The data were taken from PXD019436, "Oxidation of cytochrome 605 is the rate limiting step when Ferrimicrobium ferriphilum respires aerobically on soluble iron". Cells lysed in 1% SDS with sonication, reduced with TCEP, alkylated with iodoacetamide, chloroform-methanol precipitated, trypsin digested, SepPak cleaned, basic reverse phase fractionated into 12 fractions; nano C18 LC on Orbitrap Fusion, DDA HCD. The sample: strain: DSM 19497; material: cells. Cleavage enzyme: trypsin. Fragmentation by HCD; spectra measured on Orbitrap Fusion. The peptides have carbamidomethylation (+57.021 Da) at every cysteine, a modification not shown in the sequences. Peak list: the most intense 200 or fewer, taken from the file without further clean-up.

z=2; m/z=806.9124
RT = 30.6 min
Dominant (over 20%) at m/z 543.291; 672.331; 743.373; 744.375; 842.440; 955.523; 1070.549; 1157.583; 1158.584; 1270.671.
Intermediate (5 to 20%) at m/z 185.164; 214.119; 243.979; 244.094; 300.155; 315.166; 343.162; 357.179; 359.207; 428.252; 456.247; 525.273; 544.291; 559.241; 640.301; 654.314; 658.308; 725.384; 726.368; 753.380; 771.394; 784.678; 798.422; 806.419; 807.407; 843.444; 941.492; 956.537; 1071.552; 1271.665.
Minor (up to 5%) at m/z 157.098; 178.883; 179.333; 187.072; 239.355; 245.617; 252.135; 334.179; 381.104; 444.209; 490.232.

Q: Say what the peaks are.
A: b2 = 157.098, internal GE = 187.072, b3 = 214.119, internal GGE = 244.094, internal GEL = 300.155, a4 = 315.166, b4 = 343.162, internal GGEL = 357.179, y3 = 359.207, a5 = 428.252, b5 = 456.247, b6-H2O = 525.273, y5 = 543.291, y5 isotope = 544.291, b7-H2O = 640.301, b7 = 658.308, y6 = 672.331, y7 = 743.373, y7 isotope = 744.375, b8-H2O = 753.380, b8 = 771.394, y8 = 842.440, y8 isotope = 843.444, b10 = 941.492, y9 = 955.523, b11 = 1070.549, b11 isotope = 1071.552, y11 = 1157.583, y11 isotope = 1158.584, y12 = 1270.671, y12 isotope = 1271.665

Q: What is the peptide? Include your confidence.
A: VGGELSN(+0.98)IVAEPSPSR (confidence 0.99)

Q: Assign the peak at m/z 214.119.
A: The annotation at m/z 214.119 is b3, which stands for the first 3 residues (VGG), charge 1+.

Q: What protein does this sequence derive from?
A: ER-bound oxygenase mpaB/mpaB'/Rubber oxygenase catalytic domain-containing protein (FEAC_25090, A0A0D8FU16), residues 234 to 249.

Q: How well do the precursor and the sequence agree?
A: We calculate m/z 806.9125, so the error is -0.1 ppm.

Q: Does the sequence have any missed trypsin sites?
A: None.